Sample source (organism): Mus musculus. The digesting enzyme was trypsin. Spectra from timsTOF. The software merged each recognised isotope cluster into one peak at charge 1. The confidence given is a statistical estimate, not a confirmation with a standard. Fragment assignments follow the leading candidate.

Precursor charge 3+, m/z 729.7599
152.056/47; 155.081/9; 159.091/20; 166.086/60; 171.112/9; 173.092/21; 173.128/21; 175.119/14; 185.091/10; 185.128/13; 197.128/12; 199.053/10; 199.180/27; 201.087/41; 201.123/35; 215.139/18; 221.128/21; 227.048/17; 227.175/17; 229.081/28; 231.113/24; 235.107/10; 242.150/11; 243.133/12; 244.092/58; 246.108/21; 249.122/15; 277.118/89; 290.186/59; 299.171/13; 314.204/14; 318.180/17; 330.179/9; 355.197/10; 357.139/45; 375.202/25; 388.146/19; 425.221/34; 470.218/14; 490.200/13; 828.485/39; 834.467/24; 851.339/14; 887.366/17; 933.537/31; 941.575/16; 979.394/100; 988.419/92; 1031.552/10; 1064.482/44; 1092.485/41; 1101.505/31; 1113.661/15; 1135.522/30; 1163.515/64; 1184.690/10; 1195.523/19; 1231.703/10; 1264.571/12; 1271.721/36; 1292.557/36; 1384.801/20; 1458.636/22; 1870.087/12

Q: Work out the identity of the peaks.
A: 290.186 a2, 828.485 y7, 1271.721 y12, 375.202 b3, 1384.801 y13, 318.180 b2, 941.575 y8, 1113.661 y10, 175.119 y1, 1870.087 y18, 1184.690 y11, 171.112 b1

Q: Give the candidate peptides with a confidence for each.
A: [+57.0215]-LFGLTTILSATALGFLAHKR, probability 90%